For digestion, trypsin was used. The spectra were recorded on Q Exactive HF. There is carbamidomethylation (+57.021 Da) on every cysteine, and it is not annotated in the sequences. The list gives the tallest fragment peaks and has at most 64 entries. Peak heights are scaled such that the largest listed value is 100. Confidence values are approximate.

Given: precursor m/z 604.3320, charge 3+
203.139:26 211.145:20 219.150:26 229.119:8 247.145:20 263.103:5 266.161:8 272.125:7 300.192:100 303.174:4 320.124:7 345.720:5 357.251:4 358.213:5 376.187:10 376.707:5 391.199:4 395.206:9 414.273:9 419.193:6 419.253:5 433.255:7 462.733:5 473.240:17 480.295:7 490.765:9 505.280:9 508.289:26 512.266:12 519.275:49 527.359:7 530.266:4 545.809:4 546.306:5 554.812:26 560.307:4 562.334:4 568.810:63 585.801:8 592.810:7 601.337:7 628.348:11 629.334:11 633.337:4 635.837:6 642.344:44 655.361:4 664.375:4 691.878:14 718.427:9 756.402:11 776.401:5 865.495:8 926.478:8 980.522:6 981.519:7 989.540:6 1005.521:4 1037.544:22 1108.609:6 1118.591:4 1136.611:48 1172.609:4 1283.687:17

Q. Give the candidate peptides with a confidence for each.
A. HKEIPLFN(+0.98)GVFVEPAL
Conf.: 99%

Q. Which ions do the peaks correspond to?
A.
203.14 y2
211.15 int(IP)
219.15 int(VF-CO)
229.12 int(VE)
247.15 int(VF)
263.10 int(FN(+0.98))
266.16 b2
272.13 int(N(+0.98)GV)
300.19 y3
303.17 b5(2+)
320.12 int(FN(+0.98)G)
358.21 int(PLF)
376.19 int(LFN(+0.98))
395.21 b3
419.19 int(FN(+0.98)GV)
433.26 b7(2+)
473.24 int(PLFN(+0.98))
480.30 a4
490.77 b8(2+)
508.29 b4
519.28 b9(2+)
530.27 int(PLFN(+0.98)G)
568.81 b10(2+)
629.33 int(PLFN(+0.98)GV)
633.34 b11-H2O(2+)
642.34 b11(2+)
691.88 b12(2+)
718.43 b6
756.40 b13(2+)
865.50 b7
980.52 b8
981.52 b8 13C
1037.54 b9
1136.61 b10
1283.69 b11

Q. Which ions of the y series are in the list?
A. y2 and y3.

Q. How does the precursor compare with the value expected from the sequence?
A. Theory gives m/z 604.3295; the error is then +4.2 ppm.

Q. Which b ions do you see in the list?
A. b2, b3, b4, b5, b6, b7, b8, b9, b10, b11, b12 and b13.

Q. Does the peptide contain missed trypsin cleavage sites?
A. Yes, 1; the enzyme did not cut after K2.